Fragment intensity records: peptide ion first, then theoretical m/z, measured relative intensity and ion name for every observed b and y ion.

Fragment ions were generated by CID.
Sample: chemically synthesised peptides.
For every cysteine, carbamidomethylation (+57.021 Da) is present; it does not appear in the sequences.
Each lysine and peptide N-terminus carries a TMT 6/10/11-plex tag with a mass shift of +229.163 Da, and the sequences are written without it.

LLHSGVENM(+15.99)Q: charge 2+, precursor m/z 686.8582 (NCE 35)
294.112 6 y2
343.254 5 b1
369.229 2 b5^2
408.155 9 y3
418.763 3 b6^2
456.338 9 b2
483.285 6 b7^2
537.197 4 y4
540.306 36 b8^2
593.397 22 b3
613.824 100 b9^2
636.266 3 y5
680.429 7 b4
737.451 5 b5
780.319 9 y7
836.519 28 b6
917.378 6 y8
965.562 27 b7
1030.462 2 y9
1079.605 12 b8
1226.640 2 b9

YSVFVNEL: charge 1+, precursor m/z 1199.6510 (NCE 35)
393.234 8 b1
480.266 23 b2
579.334 43 b3
726.402 89 b4
807.425 1 y7
825.471 80 b5
939.514 48 b6
1068.556 100 b7

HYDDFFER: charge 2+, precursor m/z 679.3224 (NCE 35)
304.162 1 y2
367.229 12 b1
380.677 5 b4^2
414.680 1 y6^2
451.230 2 y3
454.211 5 b5^2
527.745 2 b6^2
530.292 4 b2
592.267 5 b7^2
598.298 100 y4
645.319 71 b3
713.325 62 y5
760.346 93 b4
828.352 9 y6
907.415 14 b5
991.416 21 y7
1054.483 7 b6
1183.526 21 b7

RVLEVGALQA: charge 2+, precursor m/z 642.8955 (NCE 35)
218.114 3 y2
331.198 2 y3
386.271 3 b1
413.771 4 b5^2
442.282 10 b6^2
477.800 37 b7^2
485.340 2 b2
534.342 30 b8^2
558.325 3 y6
598.424 100 b3
727.466 14 b4
826.535 12 b5
883.556 9 b6
954.593 24 b7
1067.677 33 b8